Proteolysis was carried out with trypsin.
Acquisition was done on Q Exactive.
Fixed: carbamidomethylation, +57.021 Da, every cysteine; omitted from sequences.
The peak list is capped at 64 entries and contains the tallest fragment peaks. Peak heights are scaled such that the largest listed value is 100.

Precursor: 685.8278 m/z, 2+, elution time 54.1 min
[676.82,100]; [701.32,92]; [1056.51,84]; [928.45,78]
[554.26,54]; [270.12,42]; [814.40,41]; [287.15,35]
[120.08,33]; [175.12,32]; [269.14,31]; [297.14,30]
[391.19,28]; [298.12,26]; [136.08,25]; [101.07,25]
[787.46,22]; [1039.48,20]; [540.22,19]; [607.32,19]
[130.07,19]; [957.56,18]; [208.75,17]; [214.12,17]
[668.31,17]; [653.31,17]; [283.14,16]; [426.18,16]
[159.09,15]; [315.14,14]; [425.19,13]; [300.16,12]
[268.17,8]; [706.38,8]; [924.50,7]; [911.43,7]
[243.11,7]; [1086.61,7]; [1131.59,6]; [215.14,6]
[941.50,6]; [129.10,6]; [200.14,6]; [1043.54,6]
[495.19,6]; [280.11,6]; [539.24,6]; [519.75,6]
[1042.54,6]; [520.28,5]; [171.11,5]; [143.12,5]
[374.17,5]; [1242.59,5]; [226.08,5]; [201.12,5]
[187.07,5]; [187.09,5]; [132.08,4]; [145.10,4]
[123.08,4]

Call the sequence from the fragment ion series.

The precursor's neutral mass is 1369.641 Da, given m/z 685.8278 and charge 2+.

The y series is read from the C-terminus and starts from water plus a proton (19.018):
y1 175.12: +156.10 = R
y3 391.19: +216.07 = a gap that may be D + T, or E + S (this step gives no order)
y4 554.26: +163.07 = Y
y5 701.32: +147.06 = F
y6 814.40: +113.08 = L/I
y7 928.45: +114.05 = N
y8 1056.51: +128.06 = Q
y9 1242.59: +186.08 = W
The whole peptide (MH+) lies 128.06 above the last y ion, matching Q

Combined: QWQNLFY{216.07}R. These steps give only the mass of each gap. Mass does not tell L from I, so L stands for either.

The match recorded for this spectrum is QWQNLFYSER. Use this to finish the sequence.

SE weighs 216.075, for the gap of 216.07.
Peptide mass: 1369.641 Da (calculated).

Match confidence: 99%
Matched peaks: {"676.82": "prec-H2O^2", "701.32": "y5", "1056.51": "y8", "928.45": "y7", "554.26": "y4", "814.40": "y6", "287.15": "a2", "120.08": "Imm-F", "175.12": "y1", "297.14": "b2-H2O", "391.19": "y3", "298.12": "b2-NH3", "136.08": "Imm-Y", "101.07": "a1", "1039.48": "y8-NH3", "540.22": "b4-NH3", "653.31": "b5-NH3", "426.18": "b3-NH3", "159.09": "Imm-W", "315.14": "b2", "425.19": "b3-H2O", "911.43": "y7-NH3", "243.11": "int(QN)", "539.24": "b4-H2O", "519.75": "y8-H2O^2", "374.17": "y3-NH3", "1242.59": "y9"}